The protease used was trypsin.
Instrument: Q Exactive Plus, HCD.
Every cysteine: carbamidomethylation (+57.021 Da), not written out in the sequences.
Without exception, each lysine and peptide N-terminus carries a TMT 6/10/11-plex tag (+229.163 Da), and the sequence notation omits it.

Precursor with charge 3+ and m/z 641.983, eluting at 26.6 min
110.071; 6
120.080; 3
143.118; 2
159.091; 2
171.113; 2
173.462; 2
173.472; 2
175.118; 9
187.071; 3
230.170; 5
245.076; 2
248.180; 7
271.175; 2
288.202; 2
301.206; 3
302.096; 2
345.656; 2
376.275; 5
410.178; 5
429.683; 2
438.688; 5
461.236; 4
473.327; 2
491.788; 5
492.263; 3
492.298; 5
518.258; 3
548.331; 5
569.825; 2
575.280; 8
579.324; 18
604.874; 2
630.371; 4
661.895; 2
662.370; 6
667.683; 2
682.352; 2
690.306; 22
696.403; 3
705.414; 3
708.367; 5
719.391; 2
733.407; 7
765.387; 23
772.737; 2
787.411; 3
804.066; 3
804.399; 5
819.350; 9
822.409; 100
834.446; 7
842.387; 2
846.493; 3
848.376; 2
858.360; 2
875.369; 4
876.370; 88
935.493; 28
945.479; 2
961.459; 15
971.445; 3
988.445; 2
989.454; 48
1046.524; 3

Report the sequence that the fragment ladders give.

The precursor's neutral mass is 1922.927 Da, given m/z 641.983 and charge 3+.

From a start of water plus a proton (19.018), the y ions read from the C-terminal end:
y1 175.118: +156.100 = R
y2 288.202: +113.084 = L/I
y ion 579.324: +291.122 = a gap that may be Q + Y (this step gives no order)
y ion 708.367: +129.043 = E
y ion 765.387: +57.020 = G
y ion 822.409: +57.022 = G
y ion 935.493: +113.084 = L/I
What remains between the final y ion and the whole peptide (MH+)? 988.44 = a gap, left open

We read the b series from the N-terminus, starting from a proton (1.007):
b1 301.206: +300.199 = A with the terminal +229.16
b2 461.236: +160.030 = C(+57.02)
b3 518.258: +57.022 = G
b4 575.280: +57.022 = G
b5 690.306: +115.026 = D
b6 819.350: +129.044 = E
b7 876.370: +57.020 = G
b8 989.454: +113.084 = L/I

From these steps alone: ACGGDEGLLGGE<291.122>LR. Leu and Ile weigh the same, so both are written L.

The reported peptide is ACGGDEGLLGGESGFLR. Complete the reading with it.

291.122 Da is SGF, whose residues add up to 291.122.
The whole peptide comes to 1922.936 Da, against 1922.927 measured.

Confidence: 99%
Identified fragments: {"F immonium": 120.080, "int(GL-CO)": 143.118, "int(GL)": 171.113, "y(1)": 175.118, "int(EG)": 187.071, "whole tag": 230.170, "int(DE)": 245.076, "y(2)-NH3": 271.175, "y(2)": 288.202, "b(1)": 301.206, "int(GDE)": 302.096, "b(2)": 461.236, "b(3)": 518.258, "b(4)": 575.280, "y(5)": 579.324, "b(5)": 690.306, "y(6)": 708.367, "y(7)": 765.387, "y(8)-H2O": 804.399, "b(6)": 819.350, "y(8)": 822.409, "a(7)": 848.376, "b(7)-H2O": 858.360, "b(7)": 876.370, "y(9)": 935.493, "a(8)": 961.459, "b(8)-H2O": 971.445, "b(8)": 989.454}